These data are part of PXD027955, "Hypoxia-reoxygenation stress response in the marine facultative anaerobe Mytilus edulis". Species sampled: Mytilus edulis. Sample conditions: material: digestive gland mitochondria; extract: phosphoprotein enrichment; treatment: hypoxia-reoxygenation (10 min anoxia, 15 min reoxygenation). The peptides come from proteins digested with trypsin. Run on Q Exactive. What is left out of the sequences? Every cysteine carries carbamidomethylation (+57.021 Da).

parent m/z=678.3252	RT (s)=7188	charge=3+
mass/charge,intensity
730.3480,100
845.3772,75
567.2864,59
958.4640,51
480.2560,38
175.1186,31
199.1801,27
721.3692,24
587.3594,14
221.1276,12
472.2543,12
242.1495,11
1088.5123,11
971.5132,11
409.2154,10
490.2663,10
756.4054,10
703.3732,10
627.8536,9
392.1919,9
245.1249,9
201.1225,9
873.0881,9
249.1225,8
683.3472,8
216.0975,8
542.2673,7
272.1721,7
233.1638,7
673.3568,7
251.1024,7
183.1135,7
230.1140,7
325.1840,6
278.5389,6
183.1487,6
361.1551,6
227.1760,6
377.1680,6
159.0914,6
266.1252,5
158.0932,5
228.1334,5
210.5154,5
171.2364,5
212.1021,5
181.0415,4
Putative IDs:
#1 IQTFLNNDELDYSAFSR, confident, 99%
Modified residues: none
Formula: C90H133N23O31
Matched intensity: 66%
Precursor neutral mass: 2031.954 Da
Assigned peaks: 730.3480 [y6]; 845.3772 [y7]; 567.2864 [y5]; 958.4640 [y8]; 480.2560 [y4]; 175.1186 [y1]; 221.1276 [internal TF-CO]; 472.2543 [b4-H2O]; 242.1495 [b2]; 409.2154 [y3]; 490.2663 [b4]; 392.1919 [y3-NH3]; 245.1249 [y2-NH3]; 249.1225 [internal TF]; 251.1024 [internal YS]; 230.1140 [internal QT]; 325.1840 [b3-H2O]; 158.0932 [y1-NH3]; 228.1334 [internal LN]; 212.1021 [internal QT-H2O]